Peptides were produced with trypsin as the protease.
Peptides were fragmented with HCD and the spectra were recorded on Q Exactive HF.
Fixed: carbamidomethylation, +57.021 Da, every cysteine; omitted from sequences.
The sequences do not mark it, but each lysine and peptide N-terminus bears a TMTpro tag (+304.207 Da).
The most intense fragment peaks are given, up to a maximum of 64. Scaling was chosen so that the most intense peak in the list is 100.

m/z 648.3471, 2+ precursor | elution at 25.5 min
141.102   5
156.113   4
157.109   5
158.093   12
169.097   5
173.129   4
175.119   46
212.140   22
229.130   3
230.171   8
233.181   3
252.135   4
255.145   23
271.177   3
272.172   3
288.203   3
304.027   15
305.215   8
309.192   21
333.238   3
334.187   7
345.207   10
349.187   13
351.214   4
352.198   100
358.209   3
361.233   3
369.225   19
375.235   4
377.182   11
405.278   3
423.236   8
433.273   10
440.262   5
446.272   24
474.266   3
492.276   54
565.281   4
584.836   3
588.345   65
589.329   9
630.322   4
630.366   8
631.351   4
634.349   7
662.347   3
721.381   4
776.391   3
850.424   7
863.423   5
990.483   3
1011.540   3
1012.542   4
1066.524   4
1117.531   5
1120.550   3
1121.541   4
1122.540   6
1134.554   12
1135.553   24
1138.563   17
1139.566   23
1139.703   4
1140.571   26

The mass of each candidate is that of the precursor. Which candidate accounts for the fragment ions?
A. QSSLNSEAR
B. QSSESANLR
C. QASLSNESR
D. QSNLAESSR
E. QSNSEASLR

Result: E, QSNSEASLR. Matched b and y ions: 4 for A, 5 for B, 3 for C, 7 for D and 11 for E.

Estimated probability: 99%
Assignments:
175.119: y_1
446.272: y_4
158.093: y_1-NH3
433.273: b_1
305.215: intact tag
850.424: b_5
634.349: b_3
863.423: y_8
157.109: y_1-H2O
721.381: b_4
375.235: y_3
288.203: y_2
990.483: b_7-H2O
405.278: a_1
271.177: y_2-NH3
358.209: y_3-NH3
662.347: y_6
776.391: y_7